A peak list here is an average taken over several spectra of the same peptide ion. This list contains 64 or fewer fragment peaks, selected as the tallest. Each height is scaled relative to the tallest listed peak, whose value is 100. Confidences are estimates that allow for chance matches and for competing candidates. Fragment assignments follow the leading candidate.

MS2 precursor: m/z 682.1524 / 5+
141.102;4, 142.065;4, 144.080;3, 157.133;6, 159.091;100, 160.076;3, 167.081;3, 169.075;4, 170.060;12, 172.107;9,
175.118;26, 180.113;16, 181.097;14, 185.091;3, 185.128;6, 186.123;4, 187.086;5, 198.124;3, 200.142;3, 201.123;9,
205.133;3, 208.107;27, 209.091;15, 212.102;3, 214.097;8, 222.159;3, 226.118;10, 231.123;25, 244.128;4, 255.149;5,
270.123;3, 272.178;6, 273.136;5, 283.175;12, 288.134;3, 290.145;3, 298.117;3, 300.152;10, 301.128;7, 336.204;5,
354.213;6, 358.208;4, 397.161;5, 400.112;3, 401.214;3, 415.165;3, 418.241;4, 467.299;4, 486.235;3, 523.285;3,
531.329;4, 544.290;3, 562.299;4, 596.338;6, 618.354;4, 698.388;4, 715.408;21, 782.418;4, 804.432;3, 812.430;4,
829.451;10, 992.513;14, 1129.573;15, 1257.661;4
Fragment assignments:
| m/z | ion |
|---|---|
| 157.133 | AL-CO internal |
| 159.091 | W immonium |
| 167.081 | PS-H2O internal |
| 175.118 | y1 |
| 185.091 | PS internal |
| 185.128 | AL internal |
| 186.123 | GK internal |
| 198.124 | a2 |
| 200.142 | KA internal |
| 201.123 | SL internal |
| 208.107 | b2-H2O |
| 209.091 | b2-NH3 |
| 212.102 | NP internal |
| 226.118 | b2 |
| 244.128 | DK internal |
| 273.136 | HY-CO internal |
| 283.175 | PGK internal |
| 290.145 | y2 |
| 300.152 | LAD internal |
| 301.128 | HY internal |
| 354.213 | PGKA internal |
| 358.208 | y6^2 |
| 401.214 | y3-NH3 |
| 415.165 | HYN internal |
| 418.241 | y3 |
| 467.299 | PGKAL internal |
| 486.235 | WLAD internal |
| 531.329 | y4 |
| 562.299 | b6-NH3 |
| 596.338 | PGKALE internal |
| 618.354 | y5 |
| 698.388 | y6-NH3 |
| 715.408 | y6 |
| 812.430 | y7-NH3 |
| 829.451 | y7 |
| 992.513 | y8 |
| 1129.573 | y9 |
| 1257.661 | y10 |
Possible peptides:
1. QPPGKALEWLADIWWDDKKHYNPSLKDR | 0.90
Modified residues: none
Formula: C158H232N42O43
Calculated mass: 3405.7258 Da
Bond coverage: 11 of 27
Stretches of unproven order: Q1-P2, P3-K18

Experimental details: Peptide fragmentation: HCD.